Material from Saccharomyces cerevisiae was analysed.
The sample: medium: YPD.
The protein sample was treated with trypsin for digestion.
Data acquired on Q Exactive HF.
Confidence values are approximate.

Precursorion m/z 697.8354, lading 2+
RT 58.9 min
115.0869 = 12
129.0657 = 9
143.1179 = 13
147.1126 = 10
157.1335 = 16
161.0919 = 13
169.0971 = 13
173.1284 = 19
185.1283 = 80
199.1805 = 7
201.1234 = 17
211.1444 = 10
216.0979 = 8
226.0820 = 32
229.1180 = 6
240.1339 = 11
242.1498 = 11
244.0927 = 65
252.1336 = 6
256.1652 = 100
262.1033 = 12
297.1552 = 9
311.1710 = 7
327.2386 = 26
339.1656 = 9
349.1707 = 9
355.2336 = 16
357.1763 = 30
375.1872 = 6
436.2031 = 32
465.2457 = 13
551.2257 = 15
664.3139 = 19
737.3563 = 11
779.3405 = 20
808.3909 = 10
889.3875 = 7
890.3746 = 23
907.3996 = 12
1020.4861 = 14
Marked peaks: 147.1126 is y1 | 349.1707 is y3 | 436.2031 is y4 | 551.2257 is y5 | 664.3139 is y6 | 779.3405 is y7 | 907.3996 is y8 | 1020.4861 is y9 | 262.1033 is b3 | 375.1872 is b4 | 889.3875 is y8-H2O | 890.3746 is y8-NH3 | 244.0927 is b3-H2O | 357.1763 is b4-H2O | 355.2336 is int. LIQ
Putative IDs:
1. SSSLIQDLDSSDK (very strong, 99%)
Modified residues: none; Chemical formula: C56H95N15O26; Error: -0.7 ppm; Explained intensity: 38%; Bonds covered: 9 of 12; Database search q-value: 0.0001; Stretches of unproven order: S11-D12